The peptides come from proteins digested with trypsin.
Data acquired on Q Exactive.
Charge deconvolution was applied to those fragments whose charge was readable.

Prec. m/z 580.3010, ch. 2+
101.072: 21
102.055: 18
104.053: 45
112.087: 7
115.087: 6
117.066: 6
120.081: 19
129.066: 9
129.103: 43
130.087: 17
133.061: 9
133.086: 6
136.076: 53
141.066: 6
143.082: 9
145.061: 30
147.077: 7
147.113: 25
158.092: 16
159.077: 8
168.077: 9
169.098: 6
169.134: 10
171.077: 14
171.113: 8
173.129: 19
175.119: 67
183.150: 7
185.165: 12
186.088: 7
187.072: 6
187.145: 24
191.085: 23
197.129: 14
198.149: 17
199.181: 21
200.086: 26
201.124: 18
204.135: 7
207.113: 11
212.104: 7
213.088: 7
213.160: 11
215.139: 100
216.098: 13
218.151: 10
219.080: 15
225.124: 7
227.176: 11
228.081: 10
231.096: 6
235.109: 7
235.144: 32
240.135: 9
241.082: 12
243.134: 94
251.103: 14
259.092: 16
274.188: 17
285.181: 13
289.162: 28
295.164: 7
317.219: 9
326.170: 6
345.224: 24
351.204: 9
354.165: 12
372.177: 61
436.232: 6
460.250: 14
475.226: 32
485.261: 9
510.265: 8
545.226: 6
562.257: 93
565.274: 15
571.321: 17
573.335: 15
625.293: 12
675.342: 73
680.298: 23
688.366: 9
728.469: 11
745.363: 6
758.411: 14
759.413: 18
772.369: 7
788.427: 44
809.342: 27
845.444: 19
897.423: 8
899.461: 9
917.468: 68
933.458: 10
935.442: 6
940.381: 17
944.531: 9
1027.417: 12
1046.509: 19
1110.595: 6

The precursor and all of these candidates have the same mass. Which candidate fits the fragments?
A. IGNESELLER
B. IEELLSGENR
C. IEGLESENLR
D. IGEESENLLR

B.

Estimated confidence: near certain, 99%
Peak labels:
  102.055 immonium E
  112.087 immonium R-NH3
  158.092 y(1)-NH3
  175.119 y(1)
  215.139 a(2)
  225.124 b(2)-H2O
  243.134 b(2)
  289.162 y(2)
  354.165 b(3)-H2O
  372.177 b(3)
  475.226 y(4)
  485.261 b(4)
  545.226 y(5)-NH3
  562.257 y(5)
  675.342 y(6)
  788.427 y(7)
  899.461 y(8)-H2O
  917.468 y(8)
  1046.509 y(9)